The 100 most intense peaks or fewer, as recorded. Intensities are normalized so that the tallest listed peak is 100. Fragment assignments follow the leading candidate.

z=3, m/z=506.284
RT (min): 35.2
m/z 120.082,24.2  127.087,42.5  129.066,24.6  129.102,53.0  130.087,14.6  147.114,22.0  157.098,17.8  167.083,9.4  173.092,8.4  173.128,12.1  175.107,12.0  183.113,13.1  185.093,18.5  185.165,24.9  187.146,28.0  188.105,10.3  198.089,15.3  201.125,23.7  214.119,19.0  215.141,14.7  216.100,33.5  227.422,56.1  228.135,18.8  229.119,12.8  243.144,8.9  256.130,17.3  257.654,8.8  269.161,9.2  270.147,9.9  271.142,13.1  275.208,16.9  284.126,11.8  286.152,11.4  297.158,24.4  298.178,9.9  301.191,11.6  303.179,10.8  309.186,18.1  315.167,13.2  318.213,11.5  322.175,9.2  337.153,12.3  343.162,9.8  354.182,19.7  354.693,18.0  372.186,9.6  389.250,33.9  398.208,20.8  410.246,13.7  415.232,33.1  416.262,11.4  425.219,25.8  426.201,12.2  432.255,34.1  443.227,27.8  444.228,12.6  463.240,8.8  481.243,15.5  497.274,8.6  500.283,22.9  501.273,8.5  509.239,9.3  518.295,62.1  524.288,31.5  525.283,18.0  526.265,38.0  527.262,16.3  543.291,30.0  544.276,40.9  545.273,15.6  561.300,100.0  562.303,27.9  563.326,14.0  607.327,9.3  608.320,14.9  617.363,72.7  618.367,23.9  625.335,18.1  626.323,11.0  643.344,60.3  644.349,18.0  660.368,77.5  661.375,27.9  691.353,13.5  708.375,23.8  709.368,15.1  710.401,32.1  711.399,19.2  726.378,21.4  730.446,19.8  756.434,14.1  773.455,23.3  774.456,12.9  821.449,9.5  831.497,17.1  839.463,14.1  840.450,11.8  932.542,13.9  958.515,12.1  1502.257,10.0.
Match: no confident match

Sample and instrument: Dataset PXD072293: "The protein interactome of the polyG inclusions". This one is from Homo sapiens. Recorded for this sample: strain: HEK293T; material: cells; genotype: nuclear polyG-EGFP overexpression; treatment: transfection with polyG-EGFP plasmid; time: 48 hours post transfection; extract: purified sarcosyl-insoluble inclusion fraction. For digestion, trypsin was used. The instrument was timsTOF Pro, and the fragmentation method was HCD.